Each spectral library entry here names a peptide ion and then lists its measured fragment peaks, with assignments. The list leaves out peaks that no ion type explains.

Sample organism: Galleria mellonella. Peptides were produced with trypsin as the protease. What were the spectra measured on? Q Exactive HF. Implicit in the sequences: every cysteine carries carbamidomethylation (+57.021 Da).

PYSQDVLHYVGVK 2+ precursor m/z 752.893
216.099 13 [int(SQ)]
233.129 100 [a2]
261.124 39 [b2]
303.203 52 [y3]
330.145 11 [b3-H2O]
331.123 12 [int(SQD)]
348.155 29 [b3]
402.272 41 [y4]
458.209 10 [b4-H2O]
470.731 13 [b8^2]
565.337 51 [y5]
591.241 28 [b5]
622.835 32 [y11^2]
623.339 33 [y11^2 M+1]
630.304 10 [b11^2]
630.811 10 [b11^2 M+1]
702.393 67 [y6]
704.374 25 [y12^2]
744.389 14 [precursor-NH3^2]
803.396 13 [b7]
815.484 56 [y7]
940.462 21 [b8]
1029.572 34 [y9]
1103.516 19 [b9]
1140.613 14 [y10-NH3]
1157.633 19 [y10]
1158.635 19 [y10 M+1]
1202.575 15 [b10]
1244.664 63 [y11]
1259.605 12 [b11]
1407.730 16 [y12]
1504.790 41 [precursor]
1505.787 45 [precursor M+1]
How sure: confident

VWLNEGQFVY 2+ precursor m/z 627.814
258.160 48 [a2]
263.140 18 [y2-H2O]
281.152 54 [y2]
286.156 100 [b2]
297.122 14 [int(EGQ-H2O)]
315.131 21 [int(EGQ)]
333.157 29 [int(GQF)]
357.180 23 [int(LNE)]
399.241 31 [b3]
429.175 33 [int(NEGQ)]
513.278 30 [b4]
543.258 23 [int(WLNE)]
642.330 64 [b5]
682.325 18 [b6-NH3]
699.344 32 [b6]
810.383 76 [b7-NH3]
827.410 79 [b7]
957.447 34 [b8-NH3]
974.477 41 [b8]
975.476 44 [b8 M+1]
How sure: confident